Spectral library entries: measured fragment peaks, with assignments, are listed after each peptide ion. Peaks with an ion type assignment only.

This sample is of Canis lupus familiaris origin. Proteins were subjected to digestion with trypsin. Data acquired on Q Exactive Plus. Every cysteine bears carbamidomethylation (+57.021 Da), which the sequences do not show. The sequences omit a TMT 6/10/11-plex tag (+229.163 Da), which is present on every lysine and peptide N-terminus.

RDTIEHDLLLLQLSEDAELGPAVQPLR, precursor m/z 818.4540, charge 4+
101.07 18 Q immonium
102.06 22 E immonium
110.07 22 H immonium
141.10 13 internal-PA-CO
155.08 23 internal-GP
169.10 14 internal-PA
175.12 26 y1
201.09 14 internal-AE
201.12 18 internal-LS
230.17 70 intact tag
242.15 15 b2-H2O²⁺
332.11 14 internal-SED
385.26 31 y3
390.74 22 y7²⁺
513.31 23 y4
548.78 70 b7²⁺
605.32 43 b8²⁺
612.39 17 y5
661.87 90 b9²⁺
718.41 74 b10²⁺
774.95 40 b11²⁺
780.47 71 y7
837.49 100 y8
838.98 47 b12²⁺
839.49 58 b12²⁺ M+1
895.53 19 b13²⁺
950.58 34 y9
1061.07 16 b16²⁺
1096.56 14 b7
1161.11 18 b18²⁺
Reliability: very high, 99%

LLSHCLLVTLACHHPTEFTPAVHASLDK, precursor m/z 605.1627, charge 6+
102.06 6 E immonium
110.07 70 H immonium
120.08 100 F immonium
133.04 15 C(cam) immonium
141.10 3 internal-PA-CO
159.08 3 internal-AS
169.10 8 internal-PA
209.10 7 internal-HA
230.17 23 intact tag
237.13 3 internal-VH
275.13 4 internal-HH
298.10 3 internal-HC
315.26 3 a1
340.72 7 b4²⁺
343.25 11 b1
376.28 28 y1
405.23 3 internal-PAVH
420.73 34 b5²⁺
450.26 6 y6²⁺
456.34 4 b2
476.26 3 internal-PAVHA
477.28 24 b6²⁺
491.30 13 y2
506.19 3 internal-ACHH
533.82 20 b7²⁺
543.37 7 b3
583.35 4 b8²⁺
583.84 14 y9²⁺
624.87 11 b9-H2O²⁺
633.87 3 b9²⁺
680.43 6 b4
691.42 20 y4
738.05 3 b17³⁺
762.45 13 y5
899.52 5 y6
Reliability: very high, 99%

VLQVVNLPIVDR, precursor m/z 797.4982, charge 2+
101.07 9 Q immonium
175.12 45 y1
230.17 100 intact tag
301.24 19 a1
329.24 30 b1
442.32 14 b2
570.38 17 b3
582.33 6 y5-NH3
599.35 9 y5
669.45 13 b4
768.52 6 b5
882.57 12 b6
925.55 9 y8
995.64 11 b7
1024.61 8 y9
1152.68 8 y10
1265.76 16 y11
Reliability: very high, 99%

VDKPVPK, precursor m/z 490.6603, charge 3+
230.17 100 intact tag
301.24 10 a1
329.24 9 b1
376.27 27 y1
401.26 16 b3²⁺
444.26 38 b2
449.79 6 b4²⁺
473.33 62 y2
499.33 18 b5²⁺
513.86 35 y5²⁺
554.38 4 y3-H2O
571.37 8 y6²⁺
669.45 13 y4
997.64 4 b5
Reliability: very high, 99%